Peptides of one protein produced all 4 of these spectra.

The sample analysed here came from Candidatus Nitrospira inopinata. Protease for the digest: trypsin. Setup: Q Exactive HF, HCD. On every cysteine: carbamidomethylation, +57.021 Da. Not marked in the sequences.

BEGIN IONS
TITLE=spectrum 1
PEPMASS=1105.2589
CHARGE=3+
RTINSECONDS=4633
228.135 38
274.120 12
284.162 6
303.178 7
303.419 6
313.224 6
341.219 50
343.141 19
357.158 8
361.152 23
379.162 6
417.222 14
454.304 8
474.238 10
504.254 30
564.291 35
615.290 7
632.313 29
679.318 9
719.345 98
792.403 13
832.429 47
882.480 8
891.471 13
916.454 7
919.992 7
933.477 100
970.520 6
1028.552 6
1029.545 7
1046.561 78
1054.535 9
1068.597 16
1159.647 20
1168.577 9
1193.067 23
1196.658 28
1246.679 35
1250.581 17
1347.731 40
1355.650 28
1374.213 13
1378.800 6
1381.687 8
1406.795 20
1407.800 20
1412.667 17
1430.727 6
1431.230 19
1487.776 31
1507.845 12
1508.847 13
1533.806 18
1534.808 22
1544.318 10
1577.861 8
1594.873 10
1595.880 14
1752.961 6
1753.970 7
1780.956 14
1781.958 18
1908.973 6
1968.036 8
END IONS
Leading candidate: NLILNGTWRQPITSWWTSLLTLSQSNQR - 99%
Labelled peaks:
- b(2), 228.135
- int. SW, 274.120
- y(2), 303.178
- a(3), 313.224
- b(3), 341.219
- y(3), 417.222
- b(4), 454.304
- y(4), 504.254
- y(5)-17, 615.290
- y(5), 632.313
- y(6), 719.345
- y(7), 832.429
- y(8)-17, 916.454
- y(8), 933.477
- y(9)-18, 1028.552
- y(26)^3+, 1029.545
- y(9), 1046.561
- b(9), 1068.597
- y(10), 1159.647
- b(10), 1196.658
- y(11), 1246.679
- y(12), 1347.731
- a(12), 1378.800
- b(12), 1406.795
- b(12) 13C, 1407.800
- y(24)^2+, 1430.727
- b(13), 1507.845
- b(13) 13C, 1508.847
- y(13), 1533.806
- y(26)-18^2+, 1534.808
- b(14)-17, 1577.861
- b(14), 1594.873
- b(14) 13C, 1595.880
- a(15), 1752.961
- a(15) 13C, 1753.970
- b(15), 1780.956
- b(15) 13C, 1781.958

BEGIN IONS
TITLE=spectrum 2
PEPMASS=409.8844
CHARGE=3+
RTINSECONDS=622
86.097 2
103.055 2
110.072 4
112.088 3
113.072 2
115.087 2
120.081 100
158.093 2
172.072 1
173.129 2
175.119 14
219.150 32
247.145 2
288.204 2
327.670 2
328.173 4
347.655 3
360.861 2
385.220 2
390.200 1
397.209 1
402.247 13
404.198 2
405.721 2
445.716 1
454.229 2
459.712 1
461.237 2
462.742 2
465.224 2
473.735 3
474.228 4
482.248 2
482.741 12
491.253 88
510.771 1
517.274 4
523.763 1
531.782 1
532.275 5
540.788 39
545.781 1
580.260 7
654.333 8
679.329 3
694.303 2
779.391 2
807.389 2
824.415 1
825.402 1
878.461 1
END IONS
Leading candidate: FVGNRHDNLR - 99%
Labelled peaks:
- imm L/I, 86.097
- imm H, 110.072
- imm R-17, 112.088
- imm F, 120.081
- y(1)-17, 158.093
- int. GN, 172.072
- y(1), 175.119
- a(2), 219.150
- b(2), 247.145
- y(2), 288.204
- y(5)^2+, 327.670
- int. GNR, 328.173
- y(9)^3+, 360.861
- y(3)-17, 385.220
- y(6)-17^2+, 397.209
- y(3), 402.247
- y(6)^2+, 405.721
- y(7)-17^2+, 454.229
- y(7)^2+, 462.742
- y(8)-18^2+, 482.248
- y(8)-17^2+, 482.741
- y(8)^2+, 491.253
- y(4), 517.274
- y(9)-18^2+, 531.782
- y(9)-17^2+, 532.275
- y(9)^2+, 540.788
- y(5), 654.333

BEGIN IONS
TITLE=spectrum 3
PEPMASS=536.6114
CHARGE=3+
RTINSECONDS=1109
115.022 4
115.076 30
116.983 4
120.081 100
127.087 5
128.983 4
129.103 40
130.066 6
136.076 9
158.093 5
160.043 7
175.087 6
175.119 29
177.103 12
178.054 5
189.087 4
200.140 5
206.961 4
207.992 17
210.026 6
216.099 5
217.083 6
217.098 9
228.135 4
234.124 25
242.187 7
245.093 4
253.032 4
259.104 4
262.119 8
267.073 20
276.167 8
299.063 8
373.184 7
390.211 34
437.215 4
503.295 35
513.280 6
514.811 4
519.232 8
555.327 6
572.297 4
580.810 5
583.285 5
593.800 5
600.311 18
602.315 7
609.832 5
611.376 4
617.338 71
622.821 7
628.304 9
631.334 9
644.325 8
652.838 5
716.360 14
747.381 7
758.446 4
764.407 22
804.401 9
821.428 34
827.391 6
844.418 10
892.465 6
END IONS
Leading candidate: LKSESGNAGFNLNTR - 98%
Labelled peaks:
- imm F, 120.081
- y(1)-17, 158.093
- y(1), 175.119
- int. SE-28, 189.087
- int. NL-28, 200.140
- int. NT, 216.099
- int. SE, 217.083
- int. NL, 228.135
- int. FN-28, 234.124
- b(2), 242.187
- int. SGN, 259.104
- int. FN, 262.119
- y(2), 276.167
- y(3)-17, 373.184
- y(3), 390.211
- y(4), 503.295
- y(5)-17, 600.311
- b(6), 602.315
- y(5), 617.338
- b(7), 716.360
- y(6)-17, 747.381
- y(6), 764.407
- y(7)-17, 804.401
- y(7), 821.428
- b(9)-17, 827.391
- b(9), 844.418
- y(8), 892.465

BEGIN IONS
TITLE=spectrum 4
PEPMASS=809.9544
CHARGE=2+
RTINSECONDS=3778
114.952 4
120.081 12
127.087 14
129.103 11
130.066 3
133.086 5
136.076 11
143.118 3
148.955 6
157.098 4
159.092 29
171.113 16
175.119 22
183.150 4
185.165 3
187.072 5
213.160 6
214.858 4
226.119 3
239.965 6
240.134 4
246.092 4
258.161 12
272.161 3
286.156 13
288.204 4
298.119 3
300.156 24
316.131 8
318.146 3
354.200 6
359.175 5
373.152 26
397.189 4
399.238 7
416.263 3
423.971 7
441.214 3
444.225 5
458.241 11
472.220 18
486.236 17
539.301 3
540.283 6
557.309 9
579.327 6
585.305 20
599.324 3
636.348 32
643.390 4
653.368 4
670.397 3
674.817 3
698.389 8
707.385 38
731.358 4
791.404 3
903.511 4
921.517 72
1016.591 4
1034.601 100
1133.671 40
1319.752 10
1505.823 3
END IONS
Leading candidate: IGEWVLLTAGYQLR - 99%
Labelled peaks:
- imm Y, 136.076
- a(2), 143.118
- imm W, 159.092
- b(2), 171.113
- y(1), 175.119
- int. VL-28, 185.165
- int. GE, 187.072
- int. VL, 213.160
- int. WV-28, 258.161
- a(3), 272.161
- int. WV, 286.156
- y(2), 288.204
- int. EW-18, 298.119
- b(3), 300.156
- int. EW, 316.131
- int. GEW, 373.152
- y(3)-17, 399.238
- y(3), 416.263
- a(4), 458.241
- int. GEWV, 472.220
- b(4), 486.236
- a(5), 557.309
- y(4), 579.327
- b(5), 585.305
- y(5), 636.348
- a(6), 670.397
- b(6), 698.389
- y(6), 707.385
- y(7)-17, 791.404
- y(8)-18, 903.511
- y(8), 921.517
- y(9)-18, 1016.591
- y(9), 1034.601
- y(10), 1133.671
- y(11), 1319.752
- y(13), 1505.823

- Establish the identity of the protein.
  Putative Vitamin B12 transporter BtuB (NITINOP_2550, A0A0S4L0I7).

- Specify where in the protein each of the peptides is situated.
  NLILNGTWRQPITSWWTSLLTLSQSNQR (283-310), LKSESGNAGFNLNTR (311-325), IGEWVLLTAGYQLR (365-378), FVGNRHDNLR (607-616).

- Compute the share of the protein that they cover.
  Out of 680 residues, 67; that is 10%.